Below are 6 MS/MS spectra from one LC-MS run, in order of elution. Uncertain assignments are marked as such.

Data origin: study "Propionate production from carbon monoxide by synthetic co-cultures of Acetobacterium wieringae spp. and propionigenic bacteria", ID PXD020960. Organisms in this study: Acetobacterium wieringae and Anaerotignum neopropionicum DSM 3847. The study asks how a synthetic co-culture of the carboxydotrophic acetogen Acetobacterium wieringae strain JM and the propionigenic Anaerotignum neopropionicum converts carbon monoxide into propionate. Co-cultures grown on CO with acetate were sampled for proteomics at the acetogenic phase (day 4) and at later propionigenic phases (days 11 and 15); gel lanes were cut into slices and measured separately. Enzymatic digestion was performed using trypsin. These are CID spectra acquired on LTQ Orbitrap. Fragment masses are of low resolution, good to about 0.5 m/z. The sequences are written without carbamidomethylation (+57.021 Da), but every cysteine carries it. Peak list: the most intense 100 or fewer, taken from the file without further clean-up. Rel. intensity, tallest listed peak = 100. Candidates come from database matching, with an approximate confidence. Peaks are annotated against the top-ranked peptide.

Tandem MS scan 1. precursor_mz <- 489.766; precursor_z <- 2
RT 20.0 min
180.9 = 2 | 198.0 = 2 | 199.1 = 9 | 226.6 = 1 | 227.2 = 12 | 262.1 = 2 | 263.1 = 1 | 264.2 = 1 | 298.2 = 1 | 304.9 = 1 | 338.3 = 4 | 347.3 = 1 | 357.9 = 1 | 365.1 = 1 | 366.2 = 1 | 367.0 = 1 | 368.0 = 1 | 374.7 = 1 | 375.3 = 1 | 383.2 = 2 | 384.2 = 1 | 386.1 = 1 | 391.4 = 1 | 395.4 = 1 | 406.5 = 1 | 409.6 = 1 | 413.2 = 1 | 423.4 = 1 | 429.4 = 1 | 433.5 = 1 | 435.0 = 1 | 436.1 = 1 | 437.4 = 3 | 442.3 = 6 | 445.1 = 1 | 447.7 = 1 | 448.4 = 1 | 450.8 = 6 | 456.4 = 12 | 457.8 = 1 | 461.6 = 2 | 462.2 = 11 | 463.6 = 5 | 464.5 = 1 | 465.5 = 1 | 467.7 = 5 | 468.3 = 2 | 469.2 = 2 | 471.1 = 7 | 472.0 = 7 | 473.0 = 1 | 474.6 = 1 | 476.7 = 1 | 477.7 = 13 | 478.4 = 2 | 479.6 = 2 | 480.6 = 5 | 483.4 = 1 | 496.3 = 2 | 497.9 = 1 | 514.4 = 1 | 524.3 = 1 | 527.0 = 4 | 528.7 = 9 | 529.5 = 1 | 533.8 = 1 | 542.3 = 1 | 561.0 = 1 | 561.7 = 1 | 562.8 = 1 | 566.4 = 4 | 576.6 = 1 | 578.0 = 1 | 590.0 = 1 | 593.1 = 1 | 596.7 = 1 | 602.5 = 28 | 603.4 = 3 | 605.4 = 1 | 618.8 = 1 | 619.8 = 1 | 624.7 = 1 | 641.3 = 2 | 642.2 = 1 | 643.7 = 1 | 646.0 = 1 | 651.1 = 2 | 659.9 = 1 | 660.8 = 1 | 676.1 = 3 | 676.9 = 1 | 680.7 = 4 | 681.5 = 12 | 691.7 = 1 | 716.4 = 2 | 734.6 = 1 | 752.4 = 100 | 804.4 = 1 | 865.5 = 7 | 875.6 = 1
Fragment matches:
* 199.1 = a2
* 227.2 = b2
* 338.3 = y2
* 437.4 = y3
* 566.4 = y4
* 681.5 = y5
* 752.4 = y6
* 865.5 = y7
Likeliest peptide: ILADEVYR
Estimated confidence: 99%
Bond coverage: 6 of 7

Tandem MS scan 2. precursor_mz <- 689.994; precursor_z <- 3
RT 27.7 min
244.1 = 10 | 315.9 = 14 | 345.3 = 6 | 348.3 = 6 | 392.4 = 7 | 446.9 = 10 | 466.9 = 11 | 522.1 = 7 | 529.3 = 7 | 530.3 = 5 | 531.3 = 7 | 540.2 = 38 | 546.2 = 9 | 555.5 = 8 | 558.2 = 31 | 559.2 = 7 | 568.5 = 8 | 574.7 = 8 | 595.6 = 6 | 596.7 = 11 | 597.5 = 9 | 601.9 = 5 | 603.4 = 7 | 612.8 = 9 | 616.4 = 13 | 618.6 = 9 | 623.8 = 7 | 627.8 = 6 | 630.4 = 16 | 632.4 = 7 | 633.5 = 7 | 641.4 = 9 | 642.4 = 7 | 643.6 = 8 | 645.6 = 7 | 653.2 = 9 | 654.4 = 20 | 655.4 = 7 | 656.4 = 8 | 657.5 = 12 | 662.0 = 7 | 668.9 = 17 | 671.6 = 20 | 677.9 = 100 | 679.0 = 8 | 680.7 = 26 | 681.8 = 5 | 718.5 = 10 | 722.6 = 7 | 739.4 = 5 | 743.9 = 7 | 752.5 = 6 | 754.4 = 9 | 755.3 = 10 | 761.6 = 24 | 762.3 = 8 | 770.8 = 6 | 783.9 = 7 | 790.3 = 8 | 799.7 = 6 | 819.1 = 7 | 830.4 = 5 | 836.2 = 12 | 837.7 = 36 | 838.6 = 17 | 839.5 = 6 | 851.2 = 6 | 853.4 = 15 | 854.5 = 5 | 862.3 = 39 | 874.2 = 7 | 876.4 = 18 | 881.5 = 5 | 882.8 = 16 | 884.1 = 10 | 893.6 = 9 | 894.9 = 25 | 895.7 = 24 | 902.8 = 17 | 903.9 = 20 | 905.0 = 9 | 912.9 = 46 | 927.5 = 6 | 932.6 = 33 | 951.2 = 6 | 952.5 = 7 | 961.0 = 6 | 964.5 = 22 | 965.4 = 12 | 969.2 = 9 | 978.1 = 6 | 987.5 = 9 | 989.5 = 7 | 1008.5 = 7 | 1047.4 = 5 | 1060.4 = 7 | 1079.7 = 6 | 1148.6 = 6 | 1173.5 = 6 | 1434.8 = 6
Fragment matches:
* 244.1 = y2
* 345.3 = y3
* 529.3 = y6-NH3
* 540.2 = b10²⁺
* 546.2 = y6
* 596.7 = b11²⁺
* 616.4 = y7-NH3
* 633.5 = y7
* 654.4 = b12²⁺
* 718.5 = b13²⁺
* 761.6 = y8 or b14²⁺
* 790.3 = b15²⁺
* 819.1 = b16²⁺
* 853.4 = b17-H2O²⁺
* 862.3 = b17²⁺
* 876.4 = y9
* 903.9 = b18-H2O²⁺
* 912.9 = b18²⁺
* 961.0 = y19²⁺
* 989.5 = y10
* 1008.5 = b9
* 1079.7 = b10
Likeliest peptide: M[Oxidation]KNDN[Deamidated]GFIAALDQSGGSTPK
Estimated confidence: 75%
Other candidates: M[Oxidation]KN[Deamidated]DNGFIAALDQSGGSTPK, probability 25%
The fragments leave the site open.

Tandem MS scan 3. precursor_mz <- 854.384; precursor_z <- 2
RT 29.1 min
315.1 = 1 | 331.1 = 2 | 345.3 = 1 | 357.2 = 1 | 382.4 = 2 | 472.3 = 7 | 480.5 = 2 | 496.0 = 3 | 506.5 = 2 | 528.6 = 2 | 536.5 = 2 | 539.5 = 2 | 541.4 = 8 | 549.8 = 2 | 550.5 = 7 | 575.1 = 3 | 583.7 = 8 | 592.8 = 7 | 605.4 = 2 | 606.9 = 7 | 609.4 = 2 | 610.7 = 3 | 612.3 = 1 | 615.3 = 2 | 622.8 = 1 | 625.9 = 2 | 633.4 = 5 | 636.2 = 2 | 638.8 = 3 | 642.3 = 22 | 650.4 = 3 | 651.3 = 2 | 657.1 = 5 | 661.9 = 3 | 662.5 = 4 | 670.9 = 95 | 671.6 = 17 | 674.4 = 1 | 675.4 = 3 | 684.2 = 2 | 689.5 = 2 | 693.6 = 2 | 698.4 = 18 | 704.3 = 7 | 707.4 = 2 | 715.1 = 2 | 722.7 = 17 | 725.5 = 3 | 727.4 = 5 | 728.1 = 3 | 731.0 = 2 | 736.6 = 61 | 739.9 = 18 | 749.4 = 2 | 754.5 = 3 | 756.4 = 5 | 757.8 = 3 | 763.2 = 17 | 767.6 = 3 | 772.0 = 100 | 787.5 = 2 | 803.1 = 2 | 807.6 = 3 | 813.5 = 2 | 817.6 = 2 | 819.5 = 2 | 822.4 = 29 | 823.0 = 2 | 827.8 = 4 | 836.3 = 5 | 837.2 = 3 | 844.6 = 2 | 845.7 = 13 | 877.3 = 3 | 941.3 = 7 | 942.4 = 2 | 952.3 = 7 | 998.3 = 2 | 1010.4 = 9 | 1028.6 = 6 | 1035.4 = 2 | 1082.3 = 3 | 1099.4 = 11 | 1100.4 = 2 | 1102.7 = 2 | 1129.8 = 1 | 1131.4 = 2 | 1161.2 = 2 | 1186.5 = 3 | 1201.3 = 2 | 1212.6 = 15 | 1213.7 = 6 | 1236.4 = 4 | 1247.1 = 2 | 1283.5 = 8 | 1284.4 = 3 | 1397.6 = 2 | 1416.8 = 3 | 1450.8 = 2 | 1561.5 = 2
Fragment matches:
* 472.3 = b4
* 496.0 = y5
* 642.3 = b12²⁺
* 670.9 = b13²⁺
* 736.6 = b14²⁺
* 749.4 = y8-H2O
* 756.4 = b6
* 772.0 = b15²⁺
* 941.3 = b8
* 942.4 = b8+i
* 952.3 = y10
* 1010.4 = b9-H2O
* 1082.3 = b10-NH3
* 1099.4 = b10
* 1100.4 = b10+i
* 1212.6 = b11
* 1213.7 = b11+i
* 1236.4 = y12
* 1283.5 = b12
* 1284.4 = b12+i
Likeliest peptide: AREDM[Oxidation]HNASALAGMAF
Estimated confidence: 98%
Bond coverage: 9 of 15

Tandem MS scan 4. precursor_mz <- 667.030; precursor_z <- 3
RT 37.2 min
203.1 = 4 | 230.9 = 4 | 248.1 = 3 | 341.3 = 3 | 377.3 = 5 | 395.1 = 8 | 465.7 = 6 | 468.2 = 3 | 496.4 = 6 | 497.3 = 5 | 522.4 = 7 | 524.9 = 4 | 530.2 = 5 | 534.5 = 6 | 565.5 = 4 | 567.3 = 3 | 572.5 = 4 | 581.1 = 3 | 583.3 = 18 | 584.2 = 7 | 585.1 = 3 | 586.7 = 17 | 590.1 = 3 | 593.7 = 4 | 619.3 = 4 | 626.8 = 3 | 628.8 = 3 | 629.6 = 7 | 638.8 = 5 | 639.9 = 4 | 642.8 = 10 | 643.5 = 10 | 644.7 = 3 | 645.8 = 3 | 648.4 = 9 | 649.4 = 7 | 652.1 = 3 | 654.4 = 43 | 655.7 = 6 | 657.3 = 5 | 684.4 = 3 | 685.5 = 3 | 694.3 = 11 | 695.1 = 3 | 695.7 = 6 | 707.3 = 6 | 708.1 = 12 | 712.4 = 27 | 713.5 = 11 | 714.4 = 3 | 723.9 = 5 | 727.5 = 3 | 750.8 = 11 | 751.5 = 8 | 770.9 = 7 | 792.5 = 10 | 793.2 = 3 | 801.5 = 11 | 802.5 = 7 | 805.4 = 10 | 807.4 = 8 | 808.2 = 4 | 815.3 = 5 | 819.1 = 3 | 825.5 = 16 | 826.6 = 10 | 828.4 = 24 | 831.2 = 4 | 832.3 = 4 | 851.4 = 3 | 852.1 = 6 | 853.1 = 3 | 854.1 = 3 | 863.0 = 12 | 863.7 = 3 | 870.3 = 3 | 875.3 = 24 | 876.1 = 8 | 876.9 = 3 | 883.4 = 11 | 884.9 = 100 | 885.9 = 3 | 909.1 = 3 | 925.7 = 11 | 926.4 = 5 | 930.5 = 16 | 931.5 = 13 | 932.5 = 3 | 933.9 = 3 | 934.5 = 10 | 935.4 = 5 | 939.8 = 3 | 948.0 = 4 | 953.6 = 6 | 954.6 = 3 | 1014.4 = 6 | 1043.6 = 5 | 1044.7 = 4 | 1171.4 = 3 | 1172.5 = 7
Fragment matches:
* 341.3 = b3
* 496.4 = y4
* 583.3 = y5
* 584.2 = y5+i
* 586.7 = b10²⁺
* 642.8 = b11²⁺
* 684.4 = b6
* 694.3 = y6-H2O
* 712.4 = y6
* 750.8 = b13²⁺
* 792.5 = b14-H2O²⁺
* 801.5 = b14²⁺
* 825.5 = y7
* 826.6 = y7+i
* 828.4 = y14²⁺
* 875.3 = b15²⁺
* 925.7 = b16²⁺
* 930.5 = b8
* 953.6 = y8
* 954.6 = y8+i
* 1043.6 = b9
* 1044.7 = b9+i
Likeliest peptide: LVKDDLFVIQLESTM[Oxidation]TK picked at isotope +3
Estimated confidence: 98%
Bond coverage: 11 of 16

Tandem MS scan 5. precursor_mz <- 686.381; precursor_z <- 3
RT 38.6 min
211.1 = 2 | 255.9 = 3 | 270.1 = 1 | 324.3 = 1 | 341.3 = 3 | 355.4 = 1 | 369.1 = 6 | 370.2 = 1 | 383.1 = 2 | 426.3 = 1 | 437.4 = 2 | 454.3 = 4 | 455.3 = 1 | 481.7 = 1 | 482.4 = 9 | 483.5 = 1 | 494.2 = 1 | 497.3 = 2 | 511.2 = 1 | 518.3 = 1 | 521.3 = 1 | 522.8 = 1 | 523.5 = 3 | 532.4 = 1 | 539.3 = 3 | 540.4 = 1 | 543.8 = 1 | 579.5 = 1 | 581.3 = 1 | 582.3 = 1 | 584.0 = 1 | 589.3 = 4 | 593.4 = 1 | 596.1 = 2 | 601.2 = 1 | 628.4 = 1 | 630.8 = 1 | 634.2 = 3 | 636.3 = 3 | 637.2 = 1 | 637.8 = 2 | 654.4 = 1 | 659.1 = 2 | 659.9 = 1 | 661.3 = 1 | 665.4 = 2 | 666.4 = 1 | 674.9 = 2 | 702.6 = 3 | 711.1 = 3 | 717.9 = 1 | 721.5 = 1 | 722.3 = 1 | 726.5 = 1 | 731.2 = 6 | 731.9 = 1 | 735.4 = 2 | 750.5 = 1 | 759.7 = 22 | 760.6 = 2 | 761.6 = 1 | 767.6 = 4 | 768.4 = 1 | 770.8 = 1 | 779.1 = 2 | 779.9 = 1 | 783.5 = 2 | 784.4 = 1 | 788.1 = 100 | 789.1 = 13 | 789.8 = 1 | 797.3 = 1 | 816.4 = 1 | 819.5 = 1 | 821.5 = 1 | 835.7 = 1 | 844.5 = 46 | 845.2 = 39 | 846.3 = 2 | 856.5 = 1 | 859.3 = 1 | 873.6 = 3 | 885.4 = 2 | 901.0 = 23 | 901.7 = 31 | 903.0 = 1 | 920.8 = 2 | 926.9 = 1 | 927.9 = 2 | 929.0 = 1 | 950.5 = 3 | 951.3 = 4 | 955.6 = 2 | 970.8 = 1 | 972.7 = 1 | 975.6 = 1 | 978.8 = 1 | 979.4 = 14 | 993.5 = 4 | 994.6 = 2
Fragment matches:
* 255.9 = b3
* 369.1 = b4
* 370.2 = b4+i
* 454.3 = a5
* 482.4 = b5
* 483.5 = b5+i
* 539.3 = b6
* 540.4 = b6+i
* 636.3 = y6
* 637.2 = y6+i
* 659.1 = y12²⁺
* 711.1 = b15²⁺
* 731.2 = y14²⁺
* 759.7 = y15²⁺
* 767.6 = b16²⁺
* 783.5 = y7
* 784.4 = y7+i
* 788.1 = y16²⁺
* 844.5 = y17²⁺
* 901.0 = y18²⁺
* 950.5 = y19²⁺
* 955.6 = b20²⁺
* 979.4 = y20²⁺
* 993.5 = y9
* 994.6 = y9+i
Likeliest peptide: VGVIIGGGSGHEPLFLGYVGK picked at isotope +1
Estimated confidence: 99%
Bond coverage: 13 of 20

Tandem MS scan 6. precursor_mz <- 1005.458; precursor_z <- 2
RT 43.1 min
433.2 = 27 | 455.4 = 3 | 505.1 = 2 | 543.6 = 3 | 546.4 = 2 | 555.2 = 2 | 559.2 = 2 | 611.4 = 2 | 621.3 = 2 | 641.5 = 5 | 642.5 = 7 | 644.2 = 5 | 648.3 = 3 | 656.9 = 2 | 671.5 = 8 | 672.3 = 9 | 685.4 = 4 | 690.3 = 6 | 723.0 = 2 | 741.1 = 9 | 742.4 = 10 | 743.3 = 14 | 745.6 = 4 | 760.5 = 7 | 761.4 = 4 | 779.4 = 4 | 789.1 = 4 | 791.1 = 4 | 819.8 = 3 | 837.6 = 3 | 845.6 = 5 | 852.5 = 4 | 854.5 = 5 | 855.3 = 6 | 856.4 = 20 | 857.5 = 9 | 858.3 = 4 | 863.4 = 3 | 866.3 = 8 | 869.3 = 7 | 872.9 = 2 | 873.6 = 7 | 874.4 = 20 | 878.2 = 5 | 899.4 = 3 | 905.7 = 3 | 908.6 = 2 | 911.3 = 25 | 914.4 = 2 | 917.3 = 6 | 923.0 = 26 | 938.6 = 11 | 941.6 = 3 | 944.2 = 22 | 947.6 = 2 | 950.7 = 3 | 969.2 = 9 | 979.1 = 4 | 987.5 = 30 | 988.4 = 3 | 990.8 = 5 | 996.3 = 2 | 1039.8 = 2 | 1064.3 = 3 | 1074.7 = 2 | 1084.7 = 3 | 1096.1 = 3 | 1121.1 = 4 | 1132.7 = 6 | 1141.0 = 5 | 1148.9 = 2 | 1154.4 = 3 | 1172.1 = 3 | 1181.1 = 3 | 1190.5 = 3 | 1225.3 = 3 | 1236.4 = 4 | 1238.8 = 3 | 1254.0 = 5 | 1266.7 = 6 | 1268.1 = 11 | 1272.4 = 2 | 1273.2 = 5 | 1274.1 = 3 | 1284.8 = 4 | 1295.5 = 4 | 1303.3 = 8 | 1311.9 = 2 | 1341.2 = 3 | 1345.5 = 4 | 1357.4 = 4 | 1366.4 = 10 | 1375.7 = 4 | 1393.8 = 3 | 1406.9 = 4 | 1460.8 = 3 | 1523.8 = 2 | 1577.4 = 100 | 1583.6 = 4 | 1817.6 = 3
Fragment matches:
* 433.2 = y4
* 546.4 = y5
* 743.3 = y7-H2O
* 866.3 = y15²⁺ or b15²⁺
* 923.0 = b16²⁺
* 1577.4 = b13
Likeliest peptide: DYLITDDEM[Oxidation]HTNIPGIF
Estimated confidence: 95%
Bond coverage: 3 of 16